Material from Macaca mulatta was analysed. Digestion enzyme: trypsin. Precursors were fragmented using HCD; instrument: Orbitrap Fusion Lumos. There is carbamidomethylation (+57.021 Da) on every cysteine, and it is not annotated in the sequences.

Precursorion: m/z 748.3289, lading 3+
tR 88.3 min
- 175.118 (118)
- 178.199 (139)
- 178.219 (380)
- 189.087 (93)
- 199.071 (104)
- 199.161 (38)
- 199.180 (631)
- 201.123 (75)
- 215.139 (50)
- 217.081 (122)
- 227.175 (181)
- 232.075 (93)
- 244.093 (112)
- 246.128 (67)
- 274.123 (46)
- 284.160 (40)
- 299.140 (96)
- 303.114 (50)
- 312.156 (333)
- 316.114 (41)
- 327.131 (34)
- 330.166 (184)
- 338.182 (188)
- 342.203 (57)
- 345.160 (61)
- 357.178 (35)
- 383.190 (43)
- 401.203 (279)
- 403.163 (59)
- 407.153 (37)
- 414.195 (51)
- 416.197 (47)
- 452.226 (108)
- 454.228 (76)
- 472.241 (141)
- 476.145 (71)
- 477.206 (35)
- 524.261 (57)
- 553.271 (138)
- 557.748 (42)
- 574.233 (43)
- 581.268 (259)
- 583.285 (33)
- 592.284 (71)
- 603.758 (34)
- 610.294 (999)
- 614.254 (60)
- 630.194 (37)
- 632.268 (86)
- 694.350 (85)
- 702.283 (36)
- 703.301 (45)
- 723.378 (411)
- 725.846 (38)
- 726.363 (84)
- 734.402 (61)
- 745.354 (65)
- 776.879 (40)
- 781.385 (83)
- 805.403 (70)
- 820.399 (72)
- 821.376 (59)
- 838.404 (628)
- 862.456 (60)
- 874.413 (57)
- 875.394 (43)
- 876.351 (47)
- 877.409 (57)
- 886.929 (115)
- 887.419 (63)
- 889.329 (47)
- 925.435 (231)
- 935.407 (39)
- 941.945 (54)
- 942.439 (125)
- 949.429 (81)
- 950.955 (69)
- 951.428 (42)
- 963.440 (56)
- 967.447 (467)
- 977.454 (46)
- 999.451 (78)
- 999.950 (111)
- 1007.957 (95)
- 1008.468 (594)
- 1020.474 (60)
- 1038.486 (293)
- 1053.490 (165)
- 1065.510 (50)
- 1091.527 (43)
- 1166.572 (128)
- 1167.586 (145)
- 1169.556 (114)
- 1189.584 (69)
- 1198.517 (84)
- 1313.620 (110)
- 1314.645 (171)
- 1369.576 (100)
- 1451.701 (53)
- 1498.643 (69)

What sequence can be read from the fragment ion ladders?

Precursor record: m/z 748.3289 | charge 3+ | neutral mass 2241.965 Da.

In the y series, reading runs from the C-terminus and begins at water plus a proton (19.018):
y1 175.118: +156.100 = R
y2 338.182: +163.064 = Y
y3 452.226: +114.044 = N
y4 553.271: +101.045 = T
y5 610.294: +57.023 = G
y6 723.378: +113.084 = L/I
y7 838.404: +115.026 = D
y8 967.447: +129.043 = E
y9 1038.486: +71.039 = A
y10 1198.517: +160.031 = C(+57.02)
y12 1369.576: +171.059 = a gap (could be G + N, in either order)
Intact peptide (MH+) less the final y ion: 873.40 = a gap of unknown composition

The b-ion series, read from the N-terminus, with a start of 1.007 (one proton):
b2 217.081: +216.074 = a gap (could be D + T, or E + S, in either order)
b3 330.166: +113.085 = L/I
b4 401.203: +71.037 = A
b5 472.241: +71.038 = A
b6 632.268: +160.027 = C(+57.02)
b7 745.354: +113.086 = L/I

Between the cleavages of b 745.354 and y 1369.576, by the precursor mass: 129.05 = E

Partial sequence: [216.074]LAACLE[171.059]CAEDLGTNYR. L is written for L/I.

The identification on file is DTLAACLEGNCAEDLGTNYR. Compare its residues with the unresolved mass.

- DT: calculated 216.075, observed 216.074
- GN: calculated 171.064, observed 171.059
Its calculated mass is 2241.963 Da, and the precursor gives 2241.965.

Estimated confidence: 0.99
Fragment annotation: y5 (610.294), y7 (838.404), y8 (967.447), y6 (723.378), b3-H2O (312.156), y9 (1038.486), b4 (401.203), y2 (338.182), b3 (330.166), b5 (472.241), y4 (553.271), b2 (217.081), y1 (175.118), y3 (452.226), b2-H2O (199.071), y12 (1369.576), internal AC (232.075), a2 (189.087), b6 (632.268), y10 (1198.517), y8-H2O (949.429), b5-H2O (454.228), y7-H2O (820.399), internal CAED (476.145), y5-H2O (592.284), internal CL-CO (246.128), b7 (745.354), internal ACL (345.160), b6-H2O (614.254), y9-H2O (1020.474), internal CLE (403.163), y7-NH3 (821.376), internal LEGN (414.195), internal TL (215.139), internal AAC (303.114), internal LAAC (416.197), internal CL (274.123), b4-H2O (383.190), internal AED (316.114)
Apparently also in the isolation window: LIDQYGTHFLQSGSLGGEYR [z=3] - b2 (227.175), b3 (342.203), y5 (581.268), y6 (694.350), y7 (781.385), y9 (925.435), y10 (1053.490), y11 (1166.572)